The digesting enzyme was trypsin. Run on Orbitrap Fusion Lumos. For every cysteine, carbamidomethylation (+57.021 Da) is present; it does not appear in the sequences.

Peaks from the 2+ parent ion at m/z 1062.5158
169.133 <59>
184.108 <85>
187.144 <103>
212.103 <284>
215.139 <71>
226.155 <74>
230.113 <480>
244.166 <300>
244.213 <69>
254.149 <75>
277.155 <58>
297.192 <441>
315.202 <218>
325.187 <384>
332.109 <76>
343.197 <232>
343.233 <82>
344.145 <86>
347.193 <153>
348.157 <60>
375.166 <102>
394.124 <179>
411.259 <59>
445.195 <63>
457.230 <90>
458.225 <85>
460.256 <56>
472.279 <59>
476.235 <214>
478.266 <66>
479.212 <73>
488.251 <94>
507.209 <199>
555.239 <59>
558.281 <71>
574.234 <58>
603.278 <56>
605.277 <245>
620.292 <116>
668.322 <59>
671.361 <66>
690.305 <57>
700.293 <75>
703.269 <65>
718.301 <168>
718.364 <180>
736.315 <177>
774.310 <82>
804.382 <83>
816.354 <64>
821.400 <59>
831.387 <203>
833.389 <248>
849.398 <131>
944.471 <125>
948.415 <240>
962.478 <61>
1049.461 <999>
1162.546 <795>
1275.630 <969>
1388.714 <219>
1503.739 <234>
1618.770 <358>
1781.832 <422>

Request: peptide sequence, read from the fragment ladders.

For the precursor at m/z 1062.5158 in charge state 2+, the neutral mass is 2123.017 Da.

y series | from C-terminus | start H2O + H+ (19.018):
y 347.193: +328.175 = residues left unassigned
y 476.235: +129.042 = E
y 605.277: +129.042 = E
y 718.364: +113.087 = L/I
y 833.389: +115.025 = D
y 948.415: +115.026 = D
y 1049.461: +101.046 = T
y 1162.546: +113.085 = L/I
y 1275.630: +113.084 = L/I
y 1388.714: +113.084 = L/I
y 1503.739: +115.025 = D
y 1618.770: +115.031 = D
y 1781.832: +163.062 = Y
Whole peptide (MH+) minus the last y ion: 342.19 = a gap that could be R + W

b ions: N-terminus first, starting mass one proton (1.007):
b 230.113: +229.106 = a gap that could be Q + T
b 343.197: +113.084 = L/I
b 736.315: +393.118 = residues left unassigned
b 849.398: +113.083 = L/I
b 962.478: +113.080 = L/I

These singly charged ions give only part of the sequence: <229.106>LYDDLLLTDDLEE<328.175>. L stands for leucine or isoleucine, which have the same mass.

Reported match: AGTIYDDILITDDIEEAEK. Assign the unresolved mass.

AGT weighs 229.106, for the gap of 229.106.
AEK weighs 328.175, for the gap of 328.175.
Whole peptide: calculated 2123.016 Da, measured 2123.017.

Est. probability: 0.99
Assignments:
- 347.193: y3
- 476.235: y4
- 605.277: y5
- 718.364: y6
- 833.389: y7
- 948.415: y8
- 1049.461: y9
- 1162.546: y10
- 1275.630: y11
- 1388.714: y12
- 1503.739: y13
- 1618.770: y14
- 1781.832: y15
- 230.113: b3
- 343.197: b4
- 736.315: b7
- 849.398: b8
- 962.478: b9
- 458.225: y4-H2O
- 816.354: y7-NH3
- 212.103: b3-H2O
- 325.187: b4-H2O
- 488.251: b5-H2O
- 603.278: b6-H2O
- 718.301: b7-H2O
- 831.387: b8-H2O
- 944.471: b9-H2O
- 315.202: a4
- 821.400: a8
- 187.144: int. TI-CO
- 215.139: int. TI
- 277.155: int. IY
- 332.109: int. TDD
- 344.145: int. DDI
- 394.124: int. YDD
- 445.195: int. ITDD
- 457.230: int. DDIL
- 507.209: int. IYDD